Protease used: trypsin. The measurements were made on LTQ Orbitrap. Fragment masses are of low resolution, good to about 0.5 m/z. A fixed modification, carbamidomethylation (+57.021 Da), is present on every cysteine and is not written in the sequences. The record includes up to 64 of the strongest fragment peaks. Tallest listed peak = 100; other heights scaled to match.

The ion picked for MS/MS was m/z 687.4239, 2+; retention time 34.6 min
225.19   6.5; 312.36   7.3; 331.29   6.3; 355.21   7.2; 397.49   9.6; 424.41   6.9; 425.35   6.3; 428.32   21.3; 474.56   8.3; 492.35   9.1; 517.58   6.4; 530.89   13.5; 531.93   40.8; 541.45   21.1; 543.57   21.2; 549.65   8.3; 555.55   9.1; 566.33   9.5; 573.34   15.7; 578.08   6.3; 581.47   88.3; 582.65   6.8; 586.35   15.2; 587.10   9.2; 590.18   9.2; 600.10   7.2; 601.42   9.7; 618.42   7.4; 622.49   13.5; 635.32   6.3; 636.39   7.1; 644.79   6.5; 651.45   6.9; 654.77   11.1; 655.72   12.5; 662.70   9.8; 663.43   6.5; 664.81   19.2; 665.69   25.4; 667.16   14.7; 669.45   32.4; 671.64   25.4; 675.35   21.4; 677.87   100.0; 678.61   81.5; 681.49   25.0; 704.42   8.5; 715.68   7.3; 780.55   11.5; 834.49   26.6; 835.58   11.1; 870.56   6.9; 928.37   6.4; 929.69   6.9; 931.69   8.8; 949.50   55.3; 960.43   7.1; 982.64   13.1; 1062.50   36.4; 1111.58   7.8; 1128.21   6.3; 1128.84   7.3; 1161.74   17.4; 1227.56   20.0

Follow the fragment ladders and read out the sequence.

The precursor appears at m/z 687.4239 with charge 2+; its neutral mass is 1372.833 Da.

y ladder from the C-terminus, baseline water + proton = 19.018:
y? 543.57: +524.55 = an open gap
y? 671.64: +128.07 = K/Q
y? 834.49: +162.85 = Y
y? 949.50: +115.01 = D
y? 1062.50: +113.00 = L/I
y? 1161.74: +99.24 = V
Taking the last y ion from MH+ leaves 212.10 = a gap consistent with D + P, or L/I + V

b series (read from the N-terminus; start 1.007, a proton):
b? 312.36: +311.35 = an open gap
b? 928.37: +616.01 = an open gap
b? 1128.84: +200.47 = a gap consistent with A + E, or L/I + S, or T + V
b? 1227.56: +98.72 = V
End of the b ladder to MH+ - H2O: 128.27 = K/Q

Given the precursor mass, the b ion at 928.37 and the y ion at 543.57 break bonds that are 97.09 apart: P

Partial sequence: [212.10]VLDY(K/Q)P[200.47]V(K/Q). Mass does not tell L from I, so L stands for either.

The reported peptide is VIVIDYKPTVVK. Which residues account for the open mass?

The gap of 212.10 is VI, calculated 212.152.
The gap of 200.47 is TV, calculated 200.116.
The peptide's calculated mass is 1372.833 Da.

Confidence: almost certain
Fragment annotation: 581.47 is y10(2+); 678.61 is precursor-18(2+); 949.50 is y8; 531.93 is y9(2+); 1062.50 is y9; 834.49 is y7; 671.64 is y6; 675.35 is a6; 428.32 is y4-18; 543.57 is y5; 1227.56 is b11; 1161.74 is y10; 835.58 is y7 M+1; 1111.58 is b10-17; 1128.84 is b10; 312.36 is b3; 928.37 is b8